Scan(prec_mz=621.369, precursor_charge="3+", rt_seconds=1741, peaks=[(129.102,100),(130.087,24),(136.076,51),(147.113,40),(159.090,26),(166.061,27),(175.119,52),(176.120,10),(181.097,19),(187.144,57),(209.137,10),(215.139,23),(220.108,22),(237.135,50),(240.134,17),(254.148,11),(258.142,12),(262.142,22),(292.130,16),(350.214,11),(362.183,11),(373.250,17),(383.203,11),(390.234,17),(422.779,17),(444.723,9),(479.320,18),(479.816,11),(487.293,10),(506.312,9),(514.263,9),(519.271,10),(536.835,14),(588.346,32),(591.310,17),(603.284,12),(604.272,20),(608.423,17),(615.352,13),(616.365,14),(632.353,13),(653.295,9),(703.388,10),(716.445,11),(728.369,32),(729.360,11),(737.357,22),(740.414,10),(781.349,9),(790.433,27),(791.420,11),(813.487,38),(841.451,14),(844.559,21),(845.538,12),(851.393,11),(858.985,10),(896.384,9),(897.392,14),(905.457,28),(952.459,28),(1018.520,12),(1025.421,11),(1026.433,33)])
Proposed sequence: VHLRPLKLDSALEKDK
Conf.: firm, 99%
Other possibilities: -
PTMs: none
Formula: C83H144N24O24
Calculated monoisotopic mass: 1861.0785 Da
Bond coverage: 14 of 15
Protein: AFG3 like matrix AAA peptidase subunit 2 (Afg3l2, F1LN92)
Residues: 488-503
Measured neutral mass: 1861.085 Da
What each peak is:
mz,ion
129.102,y1-H2O
130.087,y1-NH3
147.113,y1
209.137,a2
237.135,b2
262.142,y2
350.214,b3
390.234,y3
422.779,b7(2+)
444.723,y8-NH3(2+)
479.320,b8(2+)
506.312,b4
519.271,y4
536.835,b9(2+)
588.346,y15(3+)
615.352,prec-H2O(3+)
632.353,y5
703.388,y6
716.445,b6
790.433,y7
813.487,y14(2+)
844.559,b7
905.457,y8

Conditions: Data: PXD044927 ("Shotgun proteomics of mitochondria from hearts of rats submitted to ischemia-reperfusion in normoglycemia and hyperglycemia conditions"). The sample was prepared from Rattus norvegicus. Sample conditions: material: cardiac mitochondria; treatment: ex vivo ischemia-reperfusion; medium: hyperglycemic Krebs-Henseleit buffer. Digestion was done with trypsin. Instrument = Q Exactive HF.